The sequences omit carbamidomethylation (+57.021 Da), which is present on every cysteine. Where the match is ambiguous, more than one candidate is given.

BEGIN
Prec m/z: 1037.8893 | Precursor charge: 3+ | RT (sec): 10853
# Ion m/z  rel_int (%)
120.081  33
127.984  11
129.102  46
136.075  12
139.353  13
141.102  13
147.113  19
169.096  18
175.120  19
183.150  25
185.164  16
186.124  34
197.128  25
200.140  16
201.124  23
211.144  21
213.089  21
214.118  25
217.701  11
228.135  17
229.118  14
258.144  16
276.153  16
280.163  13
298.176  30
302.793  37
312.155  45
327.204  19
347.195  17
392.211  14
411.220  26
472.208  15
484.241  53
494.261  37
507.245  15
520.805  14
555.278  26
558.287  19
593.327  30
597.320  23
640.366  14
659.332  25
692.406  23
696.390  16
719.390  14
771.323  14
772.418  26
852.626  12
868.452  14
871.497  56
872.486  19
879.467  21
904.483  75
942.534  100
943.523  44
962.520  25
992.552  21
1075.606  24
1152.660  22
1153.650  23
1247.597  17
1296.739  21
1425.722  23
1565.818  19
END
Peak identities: {"120.081": "immonium F", "129.102": "y1-H2O", "147.113": "y1", "169.096": "b2-NH3", "186.124": "b2", "258.144": "y2-H2O", "276.153": "y2", "280.163": "internal PLS-H2O", "298.176": "internal PLS", "312.155": "internal DVP", "327.204": "internal IVN", "347.195": "y3", "411.220": "internal VPDV", "484.241": "internal PLSGE", "494.261": "y4", "593.327": "y5", "597.320": "internal PLSGEI", "659.332": "b7", "692.406": "y6", "772.418": "b8", "871.497": "b9", "904.483": "y8", "942.534": "b10", "1152.660": "b12", "1247.597": "y11", "1296.739": "b14"}
Ranked matches:
#1 KGSGTIDIVAPLSGEIVNIEDVPDVVFAEK (prob. 99%)
Mods: none; Molecular formula: C139H227N33O47; Matched intensity: 54%; Cleavages seen: 15 of 29; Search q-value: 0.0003; Source protein: PTS system glucose-specific EIIA component (crr, B4EZR8); Protein's organism: Proteus mirabilis; Residues the ladder does not order: K1-G2, S3-D7, P11-L12, S13-G14, E15-I19, E20-V22, P23-D24

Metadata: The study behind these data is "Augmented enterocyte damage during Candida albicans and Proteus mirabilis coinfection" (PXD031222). Species listed for the study: Candida albicans and Proteus mirabilis HI4320. Experimental condition: strain: HI4320; medium: KBM cell culture medium; treatment: none (unconditioned medium); time: 5 h. Enzyme used for proteolysis: trypsin. The mass spectrometer was Q Exactive HF.